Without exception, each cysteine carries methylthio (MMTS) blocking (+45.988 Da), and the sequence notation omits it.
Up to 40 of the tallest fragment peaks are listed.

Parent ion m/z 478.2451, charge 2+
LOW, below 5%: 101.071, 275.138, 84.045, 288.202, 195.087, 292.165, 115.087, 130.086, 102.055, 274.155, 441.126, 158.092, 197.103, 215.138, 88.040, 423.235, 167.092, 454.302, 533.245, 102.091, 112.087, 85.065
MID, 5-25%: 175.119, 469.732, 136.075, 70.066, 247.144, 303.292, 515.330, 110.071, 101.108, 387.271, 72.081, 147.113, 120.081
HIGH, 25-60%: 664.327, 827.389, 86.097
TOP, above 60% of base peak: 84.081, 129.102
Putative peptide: KYCQVIR, very strong
Modified residues: only the fixed ones
Chemical formula: C41H70N12O10S2
Theoretical neutral mass: 954.4779 Da
Mass error: -2.4 ppm
Bond coverage: 6 of 6
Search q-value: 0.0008
Source protein: Large ribosomal subunit protein uL3 (Rpl3, P27659)
Protein positions: 155-161
Residues the ladder does not order: none
Peak identities:
72.081: immonium V
84.045: immonium Q-NH3
84.081: immonium K-NH3
86.097: immonium L/I
101.071: immonium Q
101.108: a1+
112.087: immonium R-NH3
136.075: immonium Y
158.092: y1-NH3+
175.119: y1+
274.155: b2-H2O+
275.138: b2-NH3+
288.202: y2+
292.165: b2+
387.271: y3+
441.126: internal YCQ
469.732: prec-NH3++
515.330: y4+
664.327: y5+
827.389: y6+

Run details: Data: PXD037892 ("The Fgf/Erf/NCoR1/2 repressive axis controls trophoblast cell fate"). The sample originates from Mus musculus. Anti-FLAG M2 co-immunoprecipitation from nuclear extracts of Tbl1x-3xFlag trophoblast stem cells; on-bead trypsin/LysC digestion; nano RSLC coupled to Orbitrap Fusion Lumos or Q Exactive HF. The sample: strain: TSGFP trophoblast stem cell line; material: trophoblast stem cells; genotype: Tbl1x-3xFlag overexpression; treatment: PD0325901; dose: 3 µM; extract: anti-FLAG co-immunoprecipitation of nuclear extract, on-bead digest; method: Q Exactive HF. The peptides come from proteins digested with trypsin. Fragmentation was carried out by HCD.